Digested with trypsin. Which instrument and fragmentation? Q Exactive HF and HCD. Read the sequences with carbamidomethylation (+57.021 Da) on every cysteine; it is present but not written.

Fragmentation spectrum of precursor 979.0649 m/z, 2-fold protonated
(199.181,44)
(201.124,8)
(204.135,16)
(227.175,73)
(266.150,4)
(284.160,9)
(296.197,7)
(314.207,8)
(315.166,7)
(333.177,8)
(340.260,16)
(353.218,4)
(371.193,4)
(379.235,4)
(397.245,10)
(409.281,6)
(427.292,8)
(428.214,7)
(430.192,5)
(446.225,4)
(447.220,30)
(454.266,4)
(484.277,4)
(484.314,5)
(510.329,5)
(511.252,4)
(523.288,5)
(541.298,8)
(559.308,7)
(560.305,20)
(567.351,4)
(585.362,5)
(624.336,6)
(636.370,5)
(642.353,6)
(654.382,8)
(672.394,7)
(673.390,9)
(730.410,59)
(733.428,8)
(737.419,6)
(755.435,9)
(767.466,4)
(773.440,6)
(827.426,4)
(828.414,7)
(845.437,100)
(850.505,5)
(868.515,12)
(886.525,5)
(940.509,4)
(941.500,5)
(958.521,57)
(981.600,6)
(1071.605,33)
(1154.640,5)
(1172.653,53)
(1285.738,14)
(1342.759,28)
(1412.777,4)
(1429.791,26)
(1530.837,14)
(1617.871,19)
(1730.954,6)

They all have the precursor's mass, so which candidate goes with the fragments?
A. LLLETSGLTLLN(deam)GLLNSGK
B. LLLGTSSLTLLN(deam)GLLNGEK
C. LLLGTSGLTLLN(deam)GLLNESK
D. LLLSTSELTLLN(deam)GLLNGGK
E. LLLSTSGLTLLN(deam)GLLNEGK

Option E, LLLSTSGLTLLN(deam)GLLNEGK.

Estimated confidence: 99%
Peak assignments: a2 at 199.181; internal LS at 201.124; y2 at 204.135; b2 at 227.175; internal LLS-18 at 296.197; internal LLS at 314.207; y3-18 at 315.166; y3 at 333.177; b3 at 340.260; b4-18 at 409.281; b4 at 427.292; y4-17 at 430.192; y4 at 447.220; b5-18 at 510.329; y5 at 560.305; b7-18 at 654.382; b7 at 672.394; y6 at 673.390; y7 at 730.410; b8-18 at 767.466; y8-18 at 827.426; y8-17 at 828.414; y8 at 845.437; b9-18 at 868.515; b9 at 886.525; y9-18 at 940.509; y9-17 at 941.500; y9 at 958.521; b10-18 at 981.600; y10 at 1071.605; y11-18 at 1154.640; y11 at 1172.653; y12 at 1285.738; y13 at 1342.759; y14 at 1429.791; y15 at 1530.837; y16 at 1617.871; y17 at 1730.954